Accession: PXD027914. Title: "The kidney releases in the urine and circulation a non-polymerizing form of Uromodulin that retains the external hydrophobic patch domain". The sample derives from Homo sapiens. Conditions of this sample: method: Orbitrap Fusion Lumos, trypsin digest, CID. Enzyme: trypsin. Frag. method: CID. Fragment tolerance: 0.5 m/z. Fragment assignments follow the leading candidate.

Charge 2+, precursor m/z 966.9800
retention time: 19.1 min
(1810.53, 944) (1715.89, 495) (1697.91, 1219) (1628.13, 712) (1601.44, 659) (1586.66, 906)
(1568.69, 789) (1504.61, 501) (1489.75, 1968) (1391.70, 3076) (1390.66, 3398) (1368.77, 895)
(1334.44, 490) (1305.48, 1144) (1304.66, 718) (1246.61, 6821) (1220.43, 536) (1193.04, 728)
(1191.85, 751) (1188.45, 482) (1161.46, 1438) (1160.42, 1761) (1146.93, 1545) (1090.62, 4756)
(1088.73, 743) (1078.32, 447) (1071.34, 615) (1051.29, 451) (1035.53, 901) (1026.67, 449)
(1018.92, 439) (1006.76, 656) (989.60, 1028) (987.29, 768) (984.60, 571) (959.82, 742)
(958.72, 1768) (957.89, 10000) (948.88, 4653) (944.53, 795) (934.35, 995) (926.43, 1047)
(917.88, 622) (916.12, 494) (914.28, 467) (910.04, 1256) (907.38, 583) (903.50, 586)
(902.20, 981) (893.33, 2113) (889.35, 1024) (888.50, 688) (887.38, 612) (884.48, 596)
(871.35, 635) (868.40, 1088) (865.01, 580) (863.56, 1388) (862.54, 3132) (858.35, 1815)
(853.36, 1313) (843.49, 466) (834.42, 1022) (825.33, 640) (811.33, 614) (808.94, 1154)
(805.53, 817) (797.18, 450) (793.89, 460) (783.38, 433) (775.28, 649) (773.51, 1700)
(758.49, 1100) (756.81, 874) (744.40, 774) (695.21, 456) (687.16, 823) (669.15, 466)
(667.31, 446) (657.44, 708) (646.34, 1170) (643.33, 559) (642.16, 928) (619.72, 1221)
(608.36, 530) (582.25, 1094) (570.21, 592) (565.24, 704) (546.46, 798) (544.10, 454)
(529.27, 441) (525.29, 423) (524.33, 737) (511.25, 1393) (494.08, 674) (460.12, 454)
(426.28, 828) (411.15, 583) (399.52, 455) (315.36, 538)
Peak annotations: y7 (773.51); y8 +D (888.50); y9 +T (989.60); y10 +T (1090.62); y12 +GV (1246.61); y13²⁺ +S (667.31); y14 +G (1390.66); y15 +V (1489.75); b7 (687.16); b8 +G (744.40); b9 +V (843.49); b10 +T (944.53); b12 +TD (1160.42); b15²⁺ +QVQ (758.49); b16 +A (1586.66); b17 +E (1715.89); b17²⁺ (858.35); y5-NH3 (529.27); y8-NH3 (871.35); b4-H2O (426.28); b6-H2O (582.25); b9-H2O (825.33); b10-H2O (926.43); b16-H2O (1568.69); b17-H2O (1697.91); parent-H2O²⁺ (957.89); b12 M+1 (1161.46); y14 M+1 (1391.70)
Putative peptide: EGKQ[Deamidated]VGSGVTTDQVQAEAK 95%
Molecular formula: C79H133N23O33
Error: +0.9 ppm
Intensity explained: 45%
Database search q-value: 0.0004
Residues the ladder does not order: E1-Q4, Q13-Q15, A18-K19